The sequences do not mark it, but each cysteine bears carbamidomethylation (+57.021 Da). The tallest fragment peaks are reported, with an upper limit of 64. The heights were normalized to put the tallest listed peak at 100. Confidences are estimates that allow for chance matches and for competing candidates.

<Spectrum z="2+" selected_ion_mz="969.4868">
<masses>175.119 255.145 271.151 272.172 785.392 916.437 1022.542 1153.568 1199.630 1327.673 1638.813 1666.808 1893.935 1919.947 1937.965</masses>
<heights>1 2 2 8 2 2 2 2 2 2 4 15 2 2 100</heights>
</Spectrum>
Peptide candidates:
1. GGRPNEQALVMPTWEPR (high, 90%)
PTMs: none; Calculated mass: 1936.9578 Da; Matched intensity: 97%; Bond coverage: 7 of 16; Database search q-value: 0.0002; Precursor neutral mass: 1936.959 Da; Order not fixed by the main ion series: G1-R3, P4-E6, A8-V10, P12-E15
Fragment assignments: y1+ 175.119; y2-NH3+ 255.145; b3+ 271.151; y2+ 272.172; y6+ 785.392; y7+ 916.437; b10+ 1022.542; b11+ 1153.568; y10+ 1199.630; y11+ 1327.673; a15+ 1638.813; b15+ 1666.808; precursor+ 1937.965

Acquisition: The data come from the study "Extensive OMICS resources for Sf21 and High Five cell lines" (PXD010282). Organisms in this study: Spodoptera frugiperda and Trichoplusia ni. Experimental condition: strain: High Five; material: cells; extract: tryptic peptides, high pH reversed-phase prefractionated; method: MaxQuant Andromeda peak list, HCD FTMS. Digested with trypsin. Note that fragments of known charge are reported as if singly charged.